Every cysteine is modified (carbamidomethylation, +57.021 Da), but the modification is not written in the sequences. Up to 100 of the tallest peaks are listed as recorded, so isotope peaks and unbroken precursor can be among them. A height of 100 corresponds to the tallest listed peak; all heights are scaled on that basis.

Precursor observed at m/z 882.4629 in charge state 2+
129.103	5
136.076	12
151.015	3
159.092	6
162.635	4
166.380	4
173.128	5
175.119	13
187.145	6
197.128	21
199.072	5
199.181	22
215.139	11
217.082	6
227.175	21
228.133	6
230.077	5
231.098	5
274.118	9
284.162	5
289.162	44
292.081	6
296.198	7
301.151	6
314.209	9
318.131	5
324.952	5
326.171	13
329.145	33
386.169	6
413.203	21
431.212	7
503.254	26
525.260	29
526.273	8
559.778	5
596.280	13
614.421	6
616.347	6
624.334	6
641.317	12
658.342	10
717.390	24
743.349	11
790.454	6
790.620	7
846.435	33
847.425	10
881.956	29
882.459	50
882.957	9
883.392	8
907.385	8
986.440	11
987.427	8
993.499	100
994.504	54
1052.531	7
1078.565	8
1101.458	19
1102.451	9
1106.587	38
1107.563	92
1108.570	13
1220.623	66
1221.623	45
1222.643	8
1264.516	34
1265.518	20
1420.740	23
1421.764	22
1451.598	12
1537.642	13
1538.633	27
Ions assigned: 175.119 y_1+ +R; 289.162 y_2+ +N; 503.254 y_4+ +VN[+0.9840]; 616.347 y_5+ +I; 717.390 y_6+ +T; 846.435 y_7+ +E; 993.499 y_8+ +F; 1106.587 y_9+ +I; 1220.623 y_10+ +N; 1420.740 y_12+ +SL; 215.139 b_2+ +LT; 431.212 b_4+ +ES; 658.342 b_6+ +LN; 197.128 b_2-H2O+; 326.171 b_3-H2O+; 413.203 b_4-H2O+; 641.317 b_6-NH3+; 187.145 a_2+; 882.459 precursor++; 199.072 internal-ES-H2O; 217.082 internal-ES; 228.133 internal-LN; 230.077 internal-N[+0.9840]N; 231.098 internal-TE; 296.198 internal-TIV-H2O; 314.209 internal-TIV; 318.131 internal-TES; 329.145 internal-VN[+0.9840]N; 882.957 precursor++ iso1; 994.504 y_8+ iso1; 1221.623 y_10+ iso1
Match: LTESLNIFETIVN[+0.9840]NR
ID confidence: 95%
Monoisotopic mass: 1762.9101 Da
Matched intensity: 56%
Bonds covered: 12 of 14
Protein: Guanine nucleotide-binding protein subunit alpha-13 (GNA13, Q14344)
Protein positions: 265-279
Species: Homo sapiens

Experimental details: The origin of the sample is Homo sapiens. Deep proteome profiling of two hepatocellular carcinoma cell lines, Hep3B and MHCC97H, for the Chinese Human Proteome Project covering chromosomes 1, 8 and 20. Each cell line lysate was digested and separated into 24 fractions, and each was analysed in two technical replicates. Sample conditions: run type: fraction series; strain: MHCC97H; material: cells; health: hepatocellular carcinoma; method: Q Exactive, data-dependent LC-MS/MS; fraction: fraction 12. Acquired with HCD fragmentation.